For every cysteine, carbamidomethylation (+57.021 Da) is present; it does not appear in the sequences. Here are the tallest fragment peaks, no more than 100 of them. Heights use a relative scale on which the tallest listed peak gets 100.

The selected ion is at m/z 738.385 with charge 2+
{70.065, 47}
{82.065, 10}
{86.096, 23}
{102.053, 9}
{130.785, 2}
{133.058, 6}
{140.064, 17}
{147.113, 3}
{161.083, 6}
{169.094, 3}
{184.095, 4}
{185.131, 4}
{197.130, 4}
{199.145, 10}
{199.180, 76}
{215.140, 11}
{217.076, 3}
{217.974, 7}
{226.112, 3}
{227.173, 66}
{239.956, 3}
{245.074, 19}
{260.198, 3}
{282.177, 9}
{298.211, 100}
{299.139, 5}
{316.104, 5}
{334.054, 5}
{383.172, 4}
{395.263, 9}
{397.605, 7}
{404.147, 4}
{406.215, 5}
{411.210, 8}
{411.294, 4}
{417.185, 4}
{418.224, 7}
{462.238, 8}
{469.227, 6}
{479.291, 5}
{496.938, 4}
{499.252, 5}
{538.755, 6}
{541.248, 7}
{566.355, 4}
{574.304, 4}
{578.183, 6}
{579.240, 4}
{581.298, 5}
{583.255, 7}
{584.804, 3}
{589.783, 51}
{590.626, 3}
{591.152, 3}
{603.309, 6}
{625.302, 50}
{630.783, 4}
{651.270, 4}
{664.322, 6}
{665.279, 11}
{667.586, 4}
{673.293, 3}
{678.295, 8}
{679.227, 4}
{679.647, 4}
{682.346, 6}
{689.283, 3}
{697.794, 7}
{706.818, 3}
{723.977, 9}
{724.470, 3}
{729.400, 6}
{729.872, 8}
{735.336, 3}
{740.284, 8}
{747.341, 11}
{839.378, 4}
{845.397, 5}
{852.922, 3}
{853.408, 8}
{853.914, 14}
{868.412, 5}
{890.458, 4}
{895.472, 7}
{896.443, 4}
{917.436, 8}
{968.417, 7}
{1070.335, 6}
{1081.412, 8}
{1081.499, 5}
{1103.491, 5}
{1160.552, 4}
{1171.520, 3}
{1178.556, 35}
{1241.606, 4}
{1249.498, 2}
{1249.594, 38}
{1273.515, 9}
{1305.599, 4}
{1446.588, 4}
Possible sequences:
- IIAPLEEEYGVDK, 99%
Mods: none
Share of listed intensity explained: 55%
Neutral mass: 1474.755 Da
Labelled peaks:
| m/z | ion |
|---|---|
| 70.065 | immonium P |
| 86.096 | immonium L/I |
| 147.113 | y1 |
| 199.180 | a2 |
| 227.173 | b2 |
| 298.211 | b3 |
| 395.263 | b4 |
| 418.224 | y4 |
| 469.227 | internal PLEE |
| 541.248 | y9^2+ |
| 581.298 | y5 |
| 589.783 | y10^2+ |
| 625.302 | y11^2+ |
| 729.872 | precursor-NH3^2+ |
| 839.378 | y7 |
| 895.472 | b8 |
| 968.417 | y8 |
| 1081.499 | y9 |
| 1160.552 | y10-H2O |
| 1178.556 | y10 |
| 1249.594 | y11 |

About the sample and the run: The sample originates from Haloferax mediterranei ATCC 33500. The sample: strain: R-4 (ATCC 33500); material: membrane fraction (detergent micelles); genotype: wild type; treatment: anaerobic with 50 mM nitrate (denitrifying); time: 6 days anaerobic incubation; medium: 20% salt water with 0.5% yeast extract; extract: Triton X-100 solubilised membrane proteins; method: reversed-phase peptide LC, positive ESI QTOF, Auto MS/MS. The peptides result from digestion with trypsin. Fragmentation: CID.